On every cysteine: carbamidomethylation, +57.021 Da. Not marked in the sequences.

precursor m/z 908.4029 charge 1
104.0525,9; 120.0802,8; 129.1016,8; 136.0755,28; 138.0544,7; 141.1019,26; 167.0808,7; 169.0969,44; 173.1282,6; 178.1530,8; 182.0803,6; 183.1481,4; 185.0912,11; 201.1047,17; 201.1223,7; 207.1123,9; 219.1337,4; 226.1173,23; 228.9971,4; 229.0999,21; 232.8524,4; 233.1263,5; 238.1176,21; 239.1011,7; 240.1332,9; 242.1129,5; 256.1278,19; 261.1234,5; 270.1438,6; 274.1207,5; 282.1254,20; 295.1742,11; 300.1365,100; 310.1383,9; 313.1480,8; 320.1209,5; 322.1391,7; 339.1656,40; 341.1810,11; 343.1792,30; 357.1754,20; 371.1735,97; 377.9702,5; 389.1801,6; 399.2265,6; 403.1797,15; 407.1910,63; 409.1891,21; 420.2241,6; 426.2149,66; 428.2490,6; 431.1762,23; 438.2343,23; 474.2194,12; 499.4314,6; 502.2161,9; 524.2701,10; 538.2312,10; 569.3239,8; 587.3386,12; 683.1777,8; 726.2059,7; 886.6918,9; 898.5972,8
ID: APMAMPAGY
ID confidence: firm, 99%
Formula: C40H61N9O11S2; Theoretical neutral mass: 907.3932 Da; Precursor error: +2.7 ppm; Bonds covered: 7 of 8; Precursor neutral mass: 907.396 Da
Peak identities:
104.0525 → immonium M
136.0755 → immonium Y
141.1019 → a2
169.0969 → b2
182.0803 → y1
226.1173 → internal PAG
239.1011 → y2
300.1365 → b3
310.1383 → y3
343.1792 → a4
371.1735 → b4
389.1801 → y4-H2O
407.1910 → y4
431.1762 → internal PMAM
474.2194 → a5
502.2161 → b5
538.2312 → y5

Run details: No enzymatic digestion preceded the measurement of these peptides. Instrument | Orbitrap Fusion Lumos.